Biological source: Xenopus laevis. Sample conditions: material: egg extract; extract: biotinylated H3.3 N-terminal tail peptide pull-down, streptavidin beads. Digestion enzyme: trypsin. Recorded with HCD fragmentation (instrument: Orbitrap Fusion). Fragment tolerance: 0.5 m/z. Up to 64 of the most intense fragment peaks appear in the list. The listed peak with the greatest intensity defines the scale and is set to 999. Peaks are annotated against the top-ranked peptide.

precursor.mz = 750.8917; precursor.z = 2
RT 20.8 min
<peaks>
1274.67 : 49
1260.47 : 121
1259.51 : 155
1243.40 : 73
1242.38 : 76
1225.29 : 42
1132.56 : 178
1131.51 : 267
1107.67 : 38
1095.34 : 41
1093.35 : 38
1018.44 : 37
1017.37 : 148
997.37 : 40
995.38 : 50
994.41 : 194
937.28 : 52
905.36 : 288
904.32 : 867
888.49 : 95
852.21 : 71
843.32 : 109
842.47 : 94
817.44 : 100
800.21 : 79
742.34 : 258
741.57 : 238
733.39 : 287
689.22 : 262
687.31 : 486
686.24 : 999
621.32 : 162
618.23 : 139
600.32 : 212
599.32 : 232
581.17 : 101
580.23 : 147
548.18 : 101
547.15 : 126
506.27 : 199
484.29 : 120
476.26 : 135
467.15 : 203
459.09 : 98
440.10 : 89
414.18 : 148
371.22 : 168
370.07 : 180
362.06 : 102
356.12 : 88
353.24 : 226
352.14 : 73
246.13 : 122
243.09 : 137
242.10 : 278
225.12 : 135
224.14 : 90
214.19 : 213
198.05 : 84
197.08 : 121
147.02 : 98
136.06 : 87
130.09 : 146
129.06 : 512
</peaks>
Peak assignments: 129.06 = y1-H2O, 147.02 = y1, 214.19 = a2, 225.12 = b2-NH3, 242.10 = b2, 352.14 = b3-H2O, 362.06 = y4, 370.07 = b3, 459.09 = y5-NH3, 467.15 = b4-NH3, 476.26 = y5, 547.15 = y6, 580.23 = b5-NH3, 618.23 = y7, 689.22 = y8, 800.21 = y9-NH3, 817.44 = y9, 904.32 = y10, 905.36 = y10 isotope, 937.28 = b9-NH3, 997.37 = a10, 1017.37 = y11, 1018.44 = y11 isotope, 1131.51 = y12, 1132.56 = y12 isotope, 1242.38 = y13-NH3, 1243.40 = y13-NH3 isotope, 1259.51 = y13, 1260.47 = y13 isotope
Peptide call: QLQNISQAAANSGAK
Est. probability: 0.99
Modified residues: none | Monoisotopic mass: 1499.7692 Da | Mass error: -0.2 ppm | Bonds covered: 11 of 14 | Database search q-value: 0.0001 | Neutral mass: 1499.769 Da | Stretches of unproven order: Q1-L2, S12-A14